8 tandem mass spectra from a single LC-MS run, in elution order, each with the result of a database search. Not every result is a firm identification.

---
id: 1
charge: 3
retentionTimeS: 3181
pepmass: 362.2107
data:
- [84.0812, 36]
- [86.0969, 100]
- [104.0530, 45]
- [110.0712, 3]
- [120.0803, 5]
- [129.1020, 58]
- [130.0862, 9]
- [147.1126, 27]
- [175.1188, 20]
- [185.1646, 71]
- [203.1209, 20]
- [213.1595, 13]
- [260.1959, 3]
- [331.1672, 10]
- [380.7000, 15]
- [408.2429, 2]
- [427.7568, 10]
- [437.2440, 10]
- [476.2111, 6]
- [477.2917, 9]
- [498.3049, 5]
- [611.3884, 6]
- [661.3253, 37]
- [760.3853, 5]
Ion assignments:
imm. K-NH3 84.08
imm. L/I 86.10
imm. M 104.05
imm. H 110.07
y1-H2O 129.10
y1-NH3 130.09
y1 147.11
a2 203.12
y2 260.20
y7++ 427.76
y8++ 477.29
y4 498.30
y5 611.39
Top candidate: MVDKLTHLK - 99%
PTMs: none | Mass error: -0.7 ppm | Bond coverage: 6 of 8 | Source protein: Sulfate adenylyltransferase subunit 2 (cysD, Q88NA9) | Protein's organism: Pseudomonas putida

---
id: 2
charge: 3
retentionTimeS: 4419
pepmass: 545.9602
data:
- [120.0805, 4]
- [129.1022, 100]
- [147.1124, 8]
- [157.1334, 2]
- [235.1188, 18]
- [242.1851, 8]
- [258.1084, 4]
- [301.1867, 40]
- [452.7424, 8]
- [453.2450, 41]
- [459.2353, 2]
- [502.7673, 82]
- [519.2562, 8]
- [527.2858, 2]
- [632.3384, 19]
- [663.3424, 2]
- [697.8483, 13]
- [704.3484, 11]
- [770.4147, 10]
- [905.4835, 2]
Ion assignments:
imm. F 120.08
y1-H2O 129.10
y1 147.11
internal PH 235.12
b2 242.19
y3 301.19
internal QLNP 453.25
y9++ 502.77
b6 632.34
y13++ 697.85
internal PHNQLN 704.35
y7 770.41
Top candidate: LKGAFDPHNQLNPGK - 90%
PTMs: none | Mass error: +3.6 ppm | Bond coverage: 5 of 14 | Source protein: D-2-hydroxyglutarate dehydrogenase (ydiJ, Q88EH0) | Protein's organism: Pseudomonas putida

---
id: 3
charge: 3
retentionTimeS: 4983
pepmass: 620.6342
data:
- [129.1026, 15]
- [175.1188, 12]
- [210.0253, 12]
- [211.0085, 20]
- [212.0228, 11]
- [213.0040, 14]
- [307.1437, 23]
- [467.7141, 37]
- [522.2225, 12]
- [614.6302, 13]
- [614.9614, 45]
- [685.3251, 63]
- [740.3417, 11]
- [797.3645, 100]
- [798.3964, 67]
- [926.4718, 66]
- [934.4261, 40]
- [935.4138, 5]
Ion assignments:
y1 175.12
y8++ 467.71
precursor-H2O+++ 614.63
precursor-NH3+++ 614.96
b6 685.33
y6 740.34
y7 797.36
b8 926.47
y8 934.43
Top candidate: NDRDAIIQHGTMTMTR - 90%
PTMs: none | Mass error: +1.6 ppm | Bond coverage: 5 of 15 | Source protein: Beta-monoglucosyldiacylglycerol synthase (PP_1526, Q88MP4) | Protein's organism: Pseudomonas putida

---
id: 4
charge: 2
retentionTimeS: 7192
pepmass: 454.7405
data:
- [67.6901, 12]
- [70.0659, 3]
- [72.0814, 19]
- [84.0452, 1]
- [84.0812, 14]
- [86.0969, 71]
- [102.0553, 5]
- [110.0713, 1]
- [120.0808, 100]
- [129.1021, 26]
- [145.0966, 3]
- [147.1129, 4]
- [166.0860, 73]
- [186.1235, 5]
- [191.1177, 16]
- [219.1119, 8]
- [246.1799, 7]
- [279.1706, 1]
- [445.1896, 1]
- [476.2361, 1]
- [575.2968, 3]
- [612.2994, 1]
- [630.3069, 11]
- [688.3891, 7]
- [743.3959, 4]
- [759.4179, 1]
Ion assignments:
imm. V 72.08
imm. E-H2O 84.05
imm. K-NH3 84.08
imm. L/I 86.10
imm. E 102.06
imm. F 120.08
y1 166.09
b2 186.12
y2 279.17
internal SVEE 445.19
b6-H2O 612.30
b6 630.31
b7 743.40
Top candidate: GKSVEEIF - 90%
PTMs: none | Mass error: +1.5 ppm | Bond coverage: 3 of 7 | Source protein: Small ribosomal subunit protein uS5 (rpsE, Q88QL8) | Protein's organism: Pseudomonas putida

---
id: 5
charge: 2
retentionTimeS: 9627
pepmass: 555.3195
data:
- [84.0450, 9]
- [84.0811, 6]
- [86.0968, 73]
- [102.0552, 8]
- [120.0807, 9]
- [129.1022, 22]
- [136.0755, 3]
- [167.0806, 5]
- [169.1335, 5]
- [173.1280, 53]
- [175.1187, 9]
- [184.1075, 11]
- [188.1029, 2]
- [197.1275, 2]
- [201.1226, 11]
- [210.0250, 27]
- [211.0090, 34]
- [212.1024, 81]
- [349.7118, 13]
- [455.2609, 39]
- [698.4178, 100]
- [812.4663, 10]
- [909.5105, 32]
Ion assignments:
imm. E-H2O 84.05
imm. L/I 86.10
imm. E 102.06
a2 173.13
y1 175.12
internal PN-CO 184.11
b2 201.12
internal PN 212.10
y6++ 349.71
y8++ 455.26
y6 698.42
y7 812.47
y8 909.51
Top candidate: SLPNPAELIR - 90%
PTMs: none | Mass error: +0.4 ppm | Bond coverage: 4 of 9 | Source protein: Pyrimidine operon regulatory protein/uracil phosphoribosyltransferase (pyrR, Q88D31) | Protein's organism: Pseudomonas putida

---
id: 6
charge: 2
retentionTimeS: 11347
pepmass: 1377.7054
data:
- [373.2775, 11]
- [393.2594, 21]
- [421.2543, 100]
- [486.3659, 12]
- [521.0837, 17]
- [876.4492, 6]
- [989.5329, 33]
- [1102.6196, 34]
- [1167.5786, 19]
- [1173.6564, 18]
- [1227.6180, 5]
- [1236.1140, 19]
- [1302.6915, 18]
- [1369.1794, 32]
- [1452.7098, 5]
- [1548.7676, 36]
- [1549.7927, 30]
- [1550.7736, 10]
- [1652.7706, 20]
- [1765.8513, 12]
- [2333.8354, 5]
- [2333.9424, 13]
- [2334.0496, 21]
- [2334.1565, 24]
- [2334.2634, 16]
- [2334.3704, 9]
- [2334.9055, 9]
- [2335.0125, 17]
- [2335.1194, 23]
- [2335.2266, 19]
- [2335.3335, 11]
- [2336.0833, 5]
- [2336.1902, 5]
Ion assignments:
y3 373.28
a4 393.26
b4 421.25
y4 486.37
b9 876.45
b10 989.53
b11 1102.62
y21++ 1167.58
b12 1173.66
y22-NH3++ 1227.62
y22++ 1236.11
b13 1302.69
precursor-NH3++ 1369.18
y12 1452.71
y14 1652.77
y15 1765.85
y21 2334.16
Top candidate: AIVHPATGEILAEC[Carbamidomethyl]NTEMTTELLIK - 90%
PTMs: carbamidomethylation on C14 | Mass error: -0.6 ppm | Bond coverage: 9 of 24 | Source protein: DNA-directed RNA polymerase subunit beta (rpoB, Q88QP2) | Protein's organism: Pseudomonas putida

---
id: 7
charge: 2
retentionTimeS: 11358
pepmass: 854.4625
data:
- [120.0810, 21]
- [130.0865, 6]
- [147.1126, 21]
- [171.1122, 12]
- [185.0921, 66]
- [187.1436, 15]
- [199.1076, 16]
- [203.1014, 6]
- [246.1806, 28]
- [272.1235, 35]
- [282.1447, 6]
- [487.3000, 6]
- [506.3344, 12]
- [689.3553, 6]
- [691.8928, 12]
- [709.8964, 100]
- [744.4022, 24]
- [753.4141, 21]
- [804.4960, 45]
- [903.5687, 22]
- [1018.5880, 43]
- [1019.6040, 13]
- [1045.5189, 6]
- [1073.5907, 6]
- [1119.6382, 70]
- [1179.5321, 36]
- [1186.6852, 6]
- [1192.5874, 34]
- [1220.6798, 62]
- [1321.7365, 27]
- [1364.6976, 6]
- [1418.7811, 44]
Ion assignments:
imm. F 120.08
y1-NH3 130.09
y1 147.11
internal VA 171.11
b2-H2O 185.09
internal PT 199.11
b2 203.10
y2 246.18
b3-H2O 272.12
y4 506.33
y13++ 709.90
y14-H2O++ 744.40
y14++ 753.41
y7 804.50
y8 903.57
y9 1018.59
y10 1119.64
y11 1220.68
y12 1321.74
y13 1418.78
Top candidate: TTSPTTTDVANLFIVK - 99%
PTMs: none | Mass error: +0.8 ppm | Bond coverage: 11 of 15 | Source protein: Uncharacterized protein (PP_1246, Q88NG3) | Protein's organism: Pseudomonas putida

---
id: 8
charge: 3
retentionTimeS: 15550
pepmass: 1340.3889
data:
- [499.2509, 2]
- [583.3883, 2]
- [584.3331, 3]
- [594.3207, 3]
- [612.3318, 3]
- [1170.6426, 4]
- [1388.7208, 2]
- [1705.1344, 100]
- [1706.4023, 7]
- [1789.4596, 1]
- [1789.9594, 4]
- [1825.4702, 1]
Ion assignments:
b6 499.25
y5 583.39
a7 584.33
b7-H2O 594.32
b7 612.33
y10 1170.64
y12 1388.72
y34++ 1789.46
y34++ iso1 1789.96
Top candidate: GLAEAGLPAAVVQVVETTDREAVGALISMPEFVDVIVPR - 60%

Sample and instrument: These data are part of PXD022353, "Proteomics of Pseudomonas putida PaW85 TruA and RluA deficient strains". The material is from Pseudomonas putida KT2440. Conditions of this sample: strain: PaW85 (KT2440 isogenic); material: whole cells; genotype: truA deletion; medium: M9 glucose + casamino acids; time: mid-log phase. Digestion was done with trypsin. Which instrument? LTQ Orbitrap XL.